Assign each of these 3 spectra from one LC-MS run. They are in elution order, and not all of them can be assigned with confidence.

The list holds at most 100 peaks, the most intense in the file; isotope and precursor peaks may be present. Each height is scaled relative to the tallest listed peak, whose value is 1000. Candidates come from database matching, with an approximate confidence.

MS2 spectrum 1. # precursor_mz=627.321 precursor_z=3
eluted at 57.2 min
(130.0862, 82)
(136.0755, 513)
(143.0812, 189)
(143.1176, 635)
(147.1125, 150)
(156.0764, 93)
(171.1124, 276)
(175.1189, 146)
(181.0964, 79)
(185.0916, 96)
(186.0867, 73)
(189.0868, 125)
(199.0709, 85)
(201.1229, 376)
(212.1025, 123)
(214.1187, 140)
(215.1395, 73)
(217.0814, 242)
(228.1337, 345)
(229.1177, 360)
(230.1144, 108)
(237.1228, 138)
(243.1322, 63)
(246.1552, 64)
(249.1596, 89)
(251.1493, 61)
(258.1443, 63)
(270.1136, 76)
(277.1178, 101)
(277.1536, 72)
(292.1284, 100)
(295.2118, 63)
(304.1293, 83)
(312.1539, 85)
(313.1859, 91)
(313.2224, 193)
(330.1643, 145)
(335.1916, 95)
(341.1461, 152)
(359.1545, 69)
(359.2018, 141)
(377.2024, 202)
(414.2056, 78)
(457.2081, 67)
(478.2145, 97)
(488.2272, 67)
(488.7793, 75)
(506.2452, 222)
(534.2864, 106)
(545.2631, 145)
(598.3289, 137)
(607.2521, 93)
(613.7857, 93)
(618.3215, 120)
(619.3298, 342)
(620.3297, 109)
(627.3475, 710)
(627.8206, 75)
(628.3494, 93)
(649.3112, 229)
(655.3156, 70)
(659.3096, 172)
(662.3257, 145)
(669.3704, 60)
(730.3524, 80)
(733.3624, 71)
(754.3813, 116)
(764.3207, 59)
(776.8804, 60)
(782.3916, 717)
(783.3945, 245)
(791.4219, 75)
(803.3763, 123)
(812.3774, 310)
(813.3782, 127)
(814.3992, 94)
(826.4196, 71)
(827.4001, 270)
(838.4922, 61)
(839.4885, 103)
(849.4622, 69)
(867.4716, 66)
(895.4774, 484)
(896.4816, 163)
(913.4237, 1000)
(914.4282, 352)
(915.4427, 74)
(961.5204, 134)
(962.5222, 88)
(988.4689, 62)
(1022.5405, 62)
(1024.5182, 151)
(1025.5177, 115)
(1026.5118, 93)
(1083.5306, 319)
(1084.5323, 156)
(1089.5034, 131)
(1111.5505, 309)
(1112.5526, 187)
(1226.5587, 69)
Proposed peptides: {"VEVNVIHTANPVEHANH": "highly likely, 90%"}
Elemental formula: C81H126N26O26 | Cleavages seen: 10 of 16 | Cleavage: one end was not made by the enzyme
Peak labels: 201.1229 a2, 229.1177 b2, 545.2631 y10(2+), 1089.5034 y10, 803.3763 y7, 478.2145 y4, 613.7857 y11(2+), 156.0764 y1, 607.2521 y5, 304.1293 y5(2+), 270.1136 y2, 826.4196 y15(2+), 1226.5587 y11, 988.4689 y9, 776.8804 y14(2+)

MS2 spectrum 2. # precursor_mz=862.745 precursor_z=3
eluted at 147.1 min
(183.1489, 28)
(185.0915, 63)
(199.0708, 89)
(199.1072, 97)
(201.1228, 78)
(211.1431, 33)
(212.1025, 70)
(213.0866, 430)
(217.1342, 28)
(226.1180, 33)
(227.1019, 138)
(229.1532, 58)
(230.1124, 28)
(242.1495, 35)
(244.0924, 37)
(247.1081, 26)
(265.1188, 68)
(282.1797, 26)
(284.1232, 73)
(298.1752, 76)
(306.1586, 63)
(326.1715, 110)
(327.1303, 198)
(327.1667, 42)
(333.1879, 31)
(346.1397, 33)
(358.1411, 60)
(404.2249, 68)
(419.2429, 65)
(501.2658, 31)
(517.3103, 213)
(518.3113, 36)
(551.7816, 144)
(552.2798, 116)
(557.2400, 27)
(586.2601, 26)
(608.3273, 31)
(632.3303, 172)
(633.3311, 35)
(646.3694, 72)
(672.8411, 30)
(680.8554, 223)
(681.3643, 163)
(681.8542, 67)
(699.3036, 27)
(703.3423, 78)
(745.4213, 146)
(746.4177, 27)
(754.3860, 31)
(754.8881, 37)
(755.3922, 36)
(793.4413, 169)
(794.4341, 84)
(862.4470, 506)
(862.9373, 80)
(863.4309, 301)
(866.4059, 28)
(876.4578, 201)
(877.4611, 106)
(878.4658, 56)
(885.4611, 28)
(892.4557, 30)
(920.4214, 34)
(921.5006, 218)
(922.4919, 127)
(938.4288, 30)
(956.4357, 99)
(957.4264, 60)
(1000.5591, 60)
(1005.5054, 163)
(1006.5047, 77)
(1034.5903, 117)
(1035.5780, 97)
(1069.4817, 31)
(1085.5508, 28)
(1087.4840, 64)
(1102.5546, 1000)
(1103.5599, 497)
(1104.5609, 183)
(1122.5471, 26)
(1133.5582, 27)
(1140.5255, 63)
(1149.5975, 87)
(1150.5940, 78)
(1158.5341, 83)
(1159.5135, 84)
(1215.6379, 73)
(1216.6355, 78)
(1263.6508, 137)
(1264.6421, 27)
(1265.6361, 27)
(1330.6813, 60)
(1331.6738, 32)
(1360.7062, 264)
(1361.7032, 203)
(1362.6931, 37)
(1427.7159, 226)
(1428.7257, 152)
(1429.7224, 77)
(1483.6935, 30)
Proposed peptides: {"EYYKN[+0.9840]GTVMAPDLPEMLDLAGTR with an M+1 precursor": "highly likely, 90%"}
Elemental formula: C113H177N27O38S2 | Cleavages seen: 14 of 22
Peak labels: 1102.5546 y10, 1103.5599 y10 13C, 213.0866 PD internal, 1427.7159 y13, 517.3103 y5, 876.4578 y8, 1104.5609 y10 13C2, 632.3303 y6, 1005.5054 y9, 1428.7257 y13 13C, 745.4213 y7, 551.7816 y10(2+), 227.1019 PE internal, 552.2798 y10(2+) 13C, 326.1715 PDL internal, 877.4611 y8 13C, 956.4357 b8, 199.1072 PE-CO internal, 1158.5341 b10, 201.1228 TV internal, 1216.6355 y11 13C, 1429.7224 y13 13C2, 1006.5047 y9 13C, 1215.6379 y11, 284.1232 b4-NH3(2+), 212.1025 AGT-H2O internal, 265.1188 a2, 404.2249 y4, 1087.4840 b9, 1140.5255 b10-H2O, 185.0915 PD-CO internal, 1330.6813 y12, 358.1411 PEM internal, 878.4658 y8 13C2, 518.3113 y5 13C, 633.3311 y6 13C, 242.1495 LAG internal, 211.1431 LP internal, 1331.6738 y12 13C, 1069.4817 b9-H2O, 333.1879 y3, 608.3273 y11(2+), 938.4288 b8-H2O, 1483.6935 b13, 230.1124 AGT internal, 1085.5508 y10-NH3, 183.1489 LP-CO internal, 699.3036 b5, 746.4177 y7 13C

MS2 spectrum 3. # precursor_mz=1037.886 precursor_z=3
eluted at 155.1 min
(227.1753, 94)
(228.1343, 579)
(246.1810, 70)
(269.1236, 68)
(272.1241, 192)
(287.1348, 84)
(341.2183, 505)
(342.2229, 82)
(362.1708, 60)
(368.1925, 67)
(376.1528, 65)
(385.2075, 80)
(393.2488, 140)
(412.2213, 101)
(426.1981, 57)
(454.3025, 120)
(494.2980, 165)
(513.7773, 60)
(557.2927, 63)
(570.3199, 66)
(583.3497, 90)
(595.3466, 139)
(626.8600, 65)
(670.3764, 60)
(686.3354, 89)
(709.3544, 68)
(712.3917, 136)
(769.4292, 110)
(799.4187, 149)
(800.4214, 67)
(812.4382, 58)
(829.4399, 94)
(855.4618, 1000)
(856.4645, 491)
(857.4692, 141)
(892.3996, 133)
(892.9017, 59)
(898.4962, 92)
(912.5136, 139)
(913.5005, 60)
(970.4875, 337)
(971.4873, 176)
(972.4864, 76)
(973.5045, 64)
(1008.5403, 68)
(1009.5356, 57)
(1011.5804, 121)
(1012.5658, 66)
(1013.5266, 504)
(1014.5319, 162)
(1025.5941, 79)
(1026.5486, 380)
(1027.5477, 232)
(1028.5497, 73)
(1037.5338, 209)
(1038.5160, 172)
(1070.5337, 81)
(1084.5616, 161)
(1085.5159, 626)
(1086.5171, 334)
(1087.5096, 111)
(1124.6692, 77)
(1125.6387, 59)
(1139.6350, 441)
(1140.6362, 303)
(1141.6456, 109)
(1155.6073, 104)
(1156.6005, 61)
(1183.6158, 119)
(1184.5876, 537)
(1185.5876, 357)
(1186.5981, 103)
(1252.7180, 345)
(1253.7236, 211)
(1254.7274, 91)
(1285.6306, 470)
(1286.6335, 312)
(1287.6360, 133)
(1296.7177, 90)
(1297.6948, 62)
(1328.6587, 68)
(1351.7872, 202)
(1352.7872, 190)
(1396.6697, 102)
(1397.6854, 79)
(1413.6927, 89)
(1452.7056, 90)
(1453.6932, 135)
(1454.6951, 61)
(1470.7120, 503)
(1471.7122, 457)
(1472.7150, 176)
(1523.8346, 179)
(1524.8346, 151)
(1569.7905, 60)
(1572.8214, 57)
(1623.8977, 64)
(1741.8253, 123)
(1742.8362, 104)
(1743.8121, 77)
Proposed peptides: unidentified

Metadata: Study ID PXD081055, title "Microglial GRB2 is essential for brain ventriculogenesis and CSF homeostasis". Species: Mus musculus. Sample conditions: material: whole brain; genotype: wild type (Grb2 fl/fl control). Peptides were produced with trypsin as the protease. Instrument = Q Exactive Plus; fragmentation = HCD.